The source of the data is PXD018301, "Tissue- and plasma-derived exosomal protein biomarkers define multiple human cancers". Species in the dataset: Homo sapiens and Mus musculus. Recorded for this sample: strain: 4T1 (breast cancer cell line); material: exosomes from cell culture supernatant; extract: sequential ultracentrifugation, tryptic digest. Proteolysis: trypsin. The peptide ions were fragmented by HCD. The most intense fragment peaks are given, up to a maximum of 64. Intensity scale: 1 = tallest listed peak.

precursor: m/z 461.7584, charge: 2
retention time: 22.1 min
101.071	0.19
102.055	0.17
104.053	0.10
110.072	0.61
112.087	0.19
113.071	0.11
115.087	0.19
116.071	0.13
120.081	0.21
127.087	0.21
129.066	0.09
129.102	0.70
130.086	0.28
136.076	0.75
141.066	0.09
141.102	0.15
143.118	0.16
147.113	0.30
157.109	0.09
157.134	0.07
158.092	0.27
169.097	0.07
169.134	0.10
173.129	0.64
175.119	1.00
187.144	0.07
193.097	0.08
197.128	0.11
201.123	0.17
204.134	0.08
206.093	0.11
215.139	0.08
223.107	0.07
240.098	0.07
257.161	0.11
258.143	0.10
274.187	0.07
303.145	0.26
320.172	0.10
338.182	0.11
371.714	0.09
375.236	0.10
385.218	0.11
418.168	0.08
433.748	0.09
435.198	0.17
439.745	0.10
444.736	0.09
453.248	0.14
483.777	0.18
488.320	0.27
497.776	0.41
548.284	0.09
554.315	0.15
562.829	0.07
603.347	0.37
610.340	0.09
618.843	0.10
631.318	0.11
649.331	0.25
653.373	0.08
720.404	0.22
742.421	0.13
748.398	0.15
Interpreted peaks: y1 175.12, imm Y 136.08, y5 603.35, y1-17 158.09, y4 488.32, b2-17 303.15, b5 649.33, a6 720.40, imm R-17 112.09, b3 435.20, b6 748.40, precursor-17^2 453.25, y6-17 742.42, RDL internal 385.22, b5-18 631.32, y2-17 257.16, b2 320.17, y3 375.24, y6-17^2 371.71, b4 548.28, y1-18 157.11, b3-17 418.17, y2 274.19
ID: YRDLTVR
Posterior probability: 0.85
Modified residues: none
Monoisotopic mass: 921.5032 Da
Error: -1.0 ppm
Bond coverage: 5 of 6
Measured neutral mass: 921.502 Da